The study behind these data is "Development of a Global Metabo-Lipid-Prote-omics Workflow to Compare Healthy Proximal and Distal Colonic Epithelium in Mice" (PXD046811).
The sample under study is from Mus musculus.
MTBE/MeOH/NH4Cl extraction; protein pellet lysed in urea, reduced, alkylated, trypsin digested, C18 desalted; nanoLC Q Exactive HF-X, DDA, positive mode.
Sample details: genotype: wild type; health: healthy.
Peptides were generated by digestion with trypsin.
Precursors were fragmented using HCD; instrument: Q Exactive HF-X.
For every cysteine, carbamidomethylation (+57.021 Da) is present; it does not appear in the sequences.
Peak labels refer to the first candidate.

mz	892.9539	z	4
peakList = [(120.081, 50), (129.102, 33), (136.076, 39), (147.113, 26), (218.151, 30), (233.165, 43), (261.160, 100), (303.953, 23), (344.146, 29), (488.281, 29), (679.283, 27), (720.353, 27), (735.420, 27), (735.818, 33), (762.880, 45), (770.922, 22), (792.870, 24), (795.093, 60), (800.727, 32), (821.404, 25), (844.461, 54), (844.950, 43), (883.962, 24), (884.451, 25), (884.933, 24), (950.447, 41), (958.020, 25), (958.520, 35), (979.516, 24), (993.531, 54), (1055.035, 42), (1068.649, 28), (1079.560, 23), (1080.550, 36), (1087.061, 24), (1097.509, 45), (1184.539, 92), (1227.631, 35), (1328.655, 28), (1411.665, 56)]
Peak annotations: 147.113: y1; 218.151: y2; 1068.649: y10; 770.922: y15^2; 844.461: y16^2; 958.020: y18^2; 993.531: y19^2; 679.283: b11^2; 735.818: b12^2; 129.102: y1-H2O; 120.081: imm. F; 136.076: imm. Y; 958.520: y18^2 M+1
Proposed peptide: YSQKYHDFGCALLANLFASEGQPGKVIEVQAK - 90%
Mods: only the fixed ones | Molecular formula: C161H246N42O48S | Precursor mass error: +1.2 ppm | Bond coverage: 9 of 31 | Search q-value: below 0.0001 | Measured neutral mass: 3567.786 Da | Stretches of unproven order: Y1-A11, N15-L16, A18-Q22, P23-Q30